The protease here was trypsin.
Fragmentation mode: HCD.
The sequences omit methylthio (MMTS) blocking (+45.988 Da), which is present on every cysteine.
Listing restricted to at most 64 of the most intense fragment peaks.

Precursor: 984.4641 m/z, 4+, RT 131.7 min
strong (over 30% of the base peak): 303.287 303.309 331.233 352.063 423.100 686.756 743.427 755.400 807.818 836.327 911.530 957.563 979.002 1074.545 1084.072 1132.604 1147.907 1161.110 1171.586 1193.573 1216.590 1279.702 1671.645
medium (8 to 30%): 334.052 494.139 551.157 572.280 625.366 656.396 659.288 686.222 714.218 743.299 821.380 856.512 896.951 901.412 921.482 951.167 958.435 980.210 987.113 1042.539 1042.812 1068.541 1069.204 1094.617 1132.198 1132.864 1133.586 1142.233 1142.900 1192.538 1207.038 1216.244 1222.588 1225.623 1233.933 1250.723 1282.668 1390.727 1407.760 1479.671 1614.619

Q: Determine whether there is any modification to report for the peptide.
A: No, none.

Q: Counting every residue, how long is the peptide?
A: 37 residues in total.

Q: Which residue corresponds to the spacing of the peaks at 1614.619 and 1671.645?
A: The observed gap, 57.026, agrees with the residue mass of glycine (G), 57.021.

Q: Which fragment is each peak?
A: 331.23 (y3) | 656.40 (y6) | 743.43 (y7) | 856.51 (y8) | 957.56 (y9) | 1094.62 (y10) | 1279.70 (y12) | 1407.76 (y13) | 921.48 (y17²⁺) | 979.00 (y18²⁺) | 1084.07 (y20²⁺) | 1132.60 (y21²⁺) | 755.40 (y21³⁺) | 1161.11 (y22²⁺) | 1225.62 (y23²⁺) | 1074.55 (y30³⁺) | 1147.91 (y32³⁺) | 1171.59 (y33³⁺) | 352.06 (b3) | 423.10 (b4) | 494.14 (b5) | 551.16 (b6) | 714.22 (b7) | 686.76 (b13²⁺) | 743.30 (b14²⁺) | 1614.62 (b15) | 807.82 (b15²⁺) | 1671.65 (b16) | 836.33 (b16²⁺) | 1390.73 (y13-NH3) | 334.05 (b3-H2O) | 686.22 (a7) | 980.21 (precursor-NH3⁴⁺) | 659.29 (internal PHATHD)

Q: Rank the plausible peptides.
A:
#1 CSDAAGYPHATHDLEGPPLDAYSIQGQHTISPLDLAK: high, 99%

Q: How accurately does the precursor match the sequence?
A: Against the calculated m/z of 984.4648, the error is -0.7 ppm.

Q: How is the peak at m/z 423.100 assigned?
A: The annotation at m/z 423.100 is b4, which stands for the first 4 residues (CSDA), charge 1+.

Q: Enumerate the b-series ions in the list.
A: b3, b4, b5, b6, b7, b13, b14, b15 and b16.